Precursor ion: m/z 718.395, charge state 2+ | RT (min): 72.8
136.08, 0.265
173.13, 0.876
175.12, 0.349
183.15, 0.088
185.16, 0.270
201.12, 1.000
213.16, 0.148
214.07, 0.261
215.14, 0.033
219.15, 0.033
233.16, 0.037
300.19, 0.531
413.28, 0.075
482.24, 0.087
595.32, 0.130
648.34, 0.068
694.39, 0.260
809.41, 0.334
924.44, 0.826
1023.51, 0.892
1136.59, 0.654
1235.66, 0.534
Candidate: TVVLVDDVLYSGR [confident, 99%]
Mods: none
Chemical formula: C64H106N16O21
Calculated mass: 1434.7718 Da
Explained intensity: 93%
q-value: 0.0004
Order not fixed by the main ion series: T1-V2, Y10-G12
Interpreted peaks:
136.08 → immonium Y
173.13 → a2
175.12 → y1
185.16 → VL-CO internal
201.12 → b2
213.16 → VL internal
300.19 → b3
413.28 → b4
482.24 → y4
595.32 → y5
694.39 → y6
809.41 → y7
924.44 → y8
1023.51 → y9
1136.59 → y10
1235.66 → y11

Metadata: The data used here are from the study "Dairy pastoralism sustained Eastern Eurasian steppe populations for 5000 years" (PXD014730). Sample conditions: organism: Homo sapiens (ancient); material: dental calculus; extract: demineralized, SP3 protein extraction. Proteins were proteolysed with trypsin. The mass spectrometer used for acquisition was Q Exactive.